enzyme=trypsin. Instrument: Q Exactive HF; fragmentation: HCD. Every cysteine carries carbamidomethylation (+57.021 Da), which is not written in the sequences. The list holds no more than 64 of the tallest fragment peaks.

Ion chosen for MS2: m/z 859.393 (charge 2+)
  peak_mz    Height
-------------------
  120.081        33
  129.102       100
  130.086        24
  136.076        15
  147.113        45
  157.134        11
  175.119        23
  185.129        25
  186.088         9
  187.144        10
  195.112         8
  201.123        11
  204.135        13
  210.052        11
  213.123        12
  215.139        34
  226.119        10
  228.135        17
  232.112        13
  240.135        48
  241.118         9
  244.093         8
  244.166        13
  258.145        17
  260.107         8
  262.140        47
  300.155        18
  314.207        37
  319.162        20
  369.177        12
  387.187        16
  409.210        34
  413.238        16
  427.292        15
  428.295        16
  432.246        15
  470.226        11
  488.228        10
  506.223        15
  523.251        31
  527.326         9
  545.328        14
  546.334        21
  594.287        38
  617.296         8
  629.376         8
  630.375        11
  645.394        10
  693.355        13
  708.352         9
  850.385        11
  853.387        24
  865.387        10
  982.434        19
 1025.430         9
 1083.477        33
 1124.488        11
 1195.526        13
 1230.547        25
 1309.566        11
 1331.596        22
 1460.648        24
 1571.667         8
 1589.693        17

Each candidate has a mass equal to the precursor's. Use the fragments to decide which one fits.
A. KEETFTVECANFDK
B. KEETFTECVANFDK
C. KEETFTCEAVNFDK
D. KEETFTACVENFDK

Select B (KEETFTECVANFDK).

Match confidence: 99%
Fragment matches:
| m/z | ion |
|---|---|
| 120.081 | imm F |
| 129.102 | y1-H2O |
| 130.086 | y1-NH3 |
| 147.113 | y1 |
| 186.088 | internal-AN |
| 232.112 | internal-CV-CO |
| 240.135 | b2-H2O |
| 241.118 | b2-NH3 |
| 258.145 | b2 |
| 260.107 | internal-CV |
| 262.140 | y2 |
| 369.177 | b3-H2O |
| 387.187 | b3 |
| 409.210 | y3 |
| 470.226 | b4-H2O |
| 488.228 | b4 |
| 506.223 | y4-NH3 |
| 523.251 | y4 |
| 594.287 | y5 |
| 617.296 | b5-H2O |
| 693.355 | y6 |
| 850.385 | parent-H2O^2 |
| 853.387 | y7 |
| 865.387 | b7 |
| 982.434 | y8 |
| 1025.430 | b8 |
| 1083.477 | y9 |
| 1124.488 | b9 |
| 1195.526 | b10 |
| 1230.547 | y10 |
| 1309.566 | b11 |
| 1331.596 | y11 |
| 1460.648 | y12 |
| 1571.667 | b13 |
| 1589.693 | y13 |